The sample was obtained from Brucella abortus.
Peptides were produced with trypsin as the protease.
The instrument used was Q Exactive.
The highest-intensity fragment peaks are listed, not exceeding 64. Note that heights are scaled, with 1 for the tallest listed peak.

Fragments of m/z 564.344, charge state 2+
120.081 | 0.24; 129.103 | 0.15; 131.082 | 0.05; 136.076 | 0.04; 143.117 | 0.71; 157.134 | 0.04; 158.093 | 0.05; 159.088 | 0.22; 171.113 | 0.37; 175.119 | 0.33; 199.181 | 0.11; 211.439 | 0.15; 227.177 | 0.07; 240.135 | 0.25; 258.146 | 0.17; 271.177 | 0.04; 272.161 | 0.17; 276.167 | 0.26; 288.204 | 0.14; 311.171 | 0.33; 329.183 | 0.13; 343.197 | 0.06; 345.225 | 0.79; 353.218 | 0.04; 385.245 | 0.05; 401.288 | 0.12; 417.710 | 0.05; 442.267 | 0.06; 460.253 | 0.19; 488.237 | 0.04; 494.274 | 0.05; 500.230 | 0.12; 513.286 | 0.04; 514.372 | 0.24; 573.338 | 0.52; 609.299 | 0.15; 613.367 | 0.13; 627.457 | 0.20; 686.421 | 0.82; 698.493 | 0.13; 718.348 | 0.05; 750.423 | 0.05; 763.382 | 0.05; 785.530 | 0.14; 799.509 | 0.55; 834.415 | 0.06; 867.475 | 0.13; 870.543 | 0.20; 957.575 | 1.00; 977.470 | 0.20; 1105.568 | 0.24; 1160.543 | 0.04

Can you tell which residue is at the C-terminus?
Arginine, R.

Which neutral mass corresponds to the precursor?
It comes to 1126.673 Da, via (m/z − 1.00728) × 2.

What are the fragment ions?
175.119 is y1, 288.204 is y2, 345.225 is y3, 460.253 is y4, 573.338 is y5, 686.421 is y6, 799.509 is y7, 870.543 is y8, 957.575 is y9, 171.113 is b2, 258.146 is b3, 329.183 is b4, 442.267 is b5, 158.093 is y1-NH3, 271.177 is y2-NH3, 240.135 is b3-H2O, 311.171 is b4-H2O, 143.117 is a2, 199.181 is int II-CO, 227.177 is int II, 272.161 is int SAI, 385.245 is int SAII

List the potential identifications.
AVSAIILDGIR (prob. 99%)

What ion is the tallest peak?
The ion y9 gives the peak at m/z 957.575; it corresponds to the last 9 residues (SAIILDGIR), charge 1+.